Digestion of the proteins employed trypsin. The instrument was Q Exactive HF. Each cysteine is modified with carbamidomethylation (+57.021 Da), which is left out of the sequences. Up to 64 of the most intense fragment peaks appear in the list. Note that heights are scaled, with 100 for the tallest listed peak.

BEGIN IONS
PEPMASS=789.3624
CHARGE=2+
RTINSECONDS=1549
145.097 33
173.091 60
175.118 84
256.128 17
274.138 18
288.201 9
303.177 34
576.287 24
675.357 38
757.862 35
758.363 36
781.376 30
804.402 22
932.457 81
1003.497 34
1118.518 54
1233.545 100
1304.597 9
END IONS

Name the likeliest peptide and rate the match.
1) TASAEDAQEVCGAIR, probability 99%

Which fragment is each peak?
145.097 = a2 | 173.091 = b2 | 175.118 = y1 | 288.201 = y2 | 576.287 = y5 | 675.357 = y6 | 804.402 = y7 | 932.457 = y8 | 1003.497 = y9 | 1118.518 = y10